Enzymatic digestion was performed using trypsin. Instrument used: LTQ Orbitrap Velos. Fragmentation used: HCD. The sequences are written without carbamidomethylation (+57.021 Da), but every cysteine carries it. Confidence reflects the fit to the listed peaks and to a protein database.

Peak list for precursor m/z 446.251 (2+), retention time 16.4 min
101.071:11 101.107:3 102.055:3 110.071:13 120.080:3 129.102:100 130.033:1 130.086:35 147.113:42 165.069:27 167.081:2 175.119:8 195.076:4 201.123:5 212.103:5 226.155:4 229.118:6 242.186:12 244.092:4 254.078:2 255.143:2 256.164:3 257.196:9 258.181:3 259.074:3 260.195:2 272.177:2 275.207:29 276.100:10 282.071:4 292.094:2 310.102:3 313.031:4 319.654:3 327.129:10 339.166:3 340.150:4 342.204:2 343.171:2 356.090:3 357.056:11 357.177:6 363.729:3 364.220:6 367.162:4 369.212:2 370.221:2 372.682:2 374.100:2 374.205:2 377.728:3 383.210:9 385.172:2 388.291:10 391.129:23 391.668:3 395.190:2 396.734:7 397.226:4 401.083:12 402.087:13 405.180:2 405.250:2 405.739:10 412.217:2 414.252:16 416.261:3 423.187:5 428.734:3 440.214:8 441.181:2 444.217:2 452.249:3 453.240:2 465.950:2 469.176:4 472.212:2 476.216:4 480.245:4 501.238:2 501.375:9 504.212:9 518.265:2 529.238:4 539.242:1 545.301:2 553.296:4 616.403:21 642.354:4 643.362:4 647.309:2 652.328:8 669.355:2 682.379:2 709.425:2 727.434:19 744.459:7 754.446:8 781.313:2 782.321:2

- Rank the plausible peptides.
  M(+15.99)QDLLKK, probability 99%

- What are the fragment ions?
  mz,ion
129.10,y1-18
147.11,y1
130.09,y1-17
275.21,y2
391.13,b3
616.40,y5
727.43,y6-17
414.25,precursor-64^2+
101.07,imm Q
327.13,b3-64
388.29,y3
276.10,b2
501.38,y4
504.21,b4
257.20,y2-18
440.21,b4-64
744.46,y6
357.18,int(QDL)
364.22,y6-17^2+
212.10,b2-64
553.30,b5-64
476.22,a4
258.18,y2-17
101.11,imm K
259.07,b2-17
363.73,y6-18^2+
342.20,int(DLL)
374.10,b3-17

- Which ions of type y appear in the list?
  y1, y2, y3, y4, y5 and y6.

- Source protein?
  Caspase-7 (CASP7, P55210), residues 119 to 125.

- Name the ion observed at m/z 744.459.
  The ion y6 accounts for m/z 744.459: the last 6 residues (QDLLKK), charge 1+.

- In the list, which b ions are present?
  b2, b3 and b4.